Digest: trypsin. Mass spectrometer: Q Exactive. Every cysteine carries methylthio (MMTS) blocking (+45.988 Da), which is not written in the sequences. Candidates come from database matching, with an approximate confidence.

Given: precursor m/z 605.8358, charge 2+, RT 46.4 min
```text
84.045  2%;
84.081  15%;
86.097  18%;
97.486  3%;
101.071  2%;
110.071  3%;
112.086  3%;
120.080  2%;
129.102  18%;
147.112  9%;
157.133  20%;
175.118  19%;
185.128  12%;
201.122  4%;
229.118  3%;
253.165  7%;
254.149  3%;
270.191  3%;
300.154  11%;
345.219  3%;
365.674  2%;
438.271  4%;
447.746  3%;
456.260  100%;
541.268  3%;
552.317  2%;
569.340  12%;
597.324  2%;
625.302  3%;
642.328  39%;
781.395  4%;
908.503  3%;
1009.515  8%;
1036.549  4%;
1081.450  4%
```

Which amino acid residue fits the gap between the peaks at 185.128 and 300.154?
The residue mass of aspartate (D) is 115.027, which matches the gap of 115.026.

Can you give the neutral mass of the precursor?
Result 1209.657 Da; calc: (m/z − 1.00728) × 2.

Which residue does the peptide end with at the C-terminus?
It is arginine (R).

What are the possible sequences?
ALDLRPGQGQR, 0.99

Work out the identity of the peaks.
175.118: y1; 642.328: y6; 456.260: y8^2+; 185.128: b2; 300.154: b3; 569.340: b5; 1036.549: b10; 625.302: y6-17; 781.395: y7-17; 447.746: y8-17^2+; 1009.515: y9-17; 552.317: b5-17; 157.133: a2; 597.324: prec-17^2+; 201.122: internal-LD-28; 229.118: internal-LD; 270.191: internal-LR; 84.045: imm Q-17; 86.097: imm L/I; 101.071: imm Q; 112.086: imm R-17

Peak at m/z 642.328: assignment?
The signal at m/z 642.328 corresponds to y6, namely the last 6 residues (PGQGQR), charge 1+.

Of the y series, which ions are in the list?
y1, y6 and y8.

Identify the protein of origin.
Cyclin-dependent kinase 1 (CDC28, P00546), residues 25 to 35.

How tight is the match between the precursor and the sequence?
The calculated m/z is 605.8362, so the error is -0.6 ppm.